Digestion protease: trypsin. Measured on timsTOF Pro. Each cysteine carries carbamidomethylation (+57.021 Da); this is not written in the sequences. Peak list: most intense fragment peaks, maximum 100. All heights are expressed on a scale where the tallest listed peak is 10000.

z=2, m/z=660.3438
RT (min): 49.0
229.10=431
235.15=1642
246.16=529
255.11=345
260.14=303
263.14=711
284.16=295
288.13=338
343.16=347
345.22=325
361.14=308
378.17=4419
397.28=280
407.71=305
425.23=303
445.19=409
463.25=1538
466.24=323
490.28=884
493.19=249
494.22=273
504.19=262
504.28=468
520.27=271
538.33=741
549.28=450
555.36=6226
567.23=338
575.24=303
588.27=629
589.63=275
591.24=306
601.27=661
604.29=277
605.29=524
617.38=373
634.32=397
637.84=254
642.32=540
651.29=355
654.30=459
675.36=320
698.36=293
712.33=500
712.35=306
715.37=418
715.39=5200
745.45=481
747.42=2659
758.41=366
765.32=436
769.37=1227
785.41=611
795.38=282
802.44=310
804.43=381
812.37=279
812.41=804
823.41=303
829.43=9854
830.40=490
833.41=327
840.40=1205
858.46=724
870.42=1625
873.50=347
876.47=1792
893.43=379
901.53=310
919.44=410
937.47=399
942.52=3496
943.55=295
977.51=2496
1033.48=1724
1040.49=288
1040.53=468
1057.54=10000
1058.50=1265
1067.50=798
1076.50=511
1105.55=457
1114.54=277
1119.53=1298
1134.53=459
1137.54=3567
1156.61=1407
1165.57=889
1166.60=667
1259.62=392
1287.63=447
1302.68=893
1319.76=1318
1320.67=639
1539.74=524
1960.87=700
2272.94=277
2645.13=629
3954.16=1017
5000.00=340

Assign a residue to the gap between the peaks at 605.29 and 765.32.
Observed 160.03, residue mass 160.03, matched to cysteine (C) with carbamidomethylation.

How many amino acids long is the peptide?
It has 11 residues.

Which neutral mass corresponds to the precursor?
Mass (neutral) 1318.673 Da, computed as (m/z − 1.00728) × 2.

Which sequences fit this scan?
YVDINCPLVAR
Confidence: 0.99

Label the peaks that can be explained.
235.15 (a2); 246.16 (y2); 263.14 (b2); 345.22 (y3); 378.17 (b3); 463.25 (y8-NH3 2+); 520.27 (y9-H2O 2+); 538.33 (y5-NH3); 555.36 (y5); 605.29 (b5); 698.36 (y6-NH3); 715.39 (y6); 765.32 (b6); 812.41 (y7-NH3); 829.43 (y7); 942.52 (y8); 1057.54 (y9); 1156.61 (y10)

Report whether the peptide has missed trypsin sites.
No, none.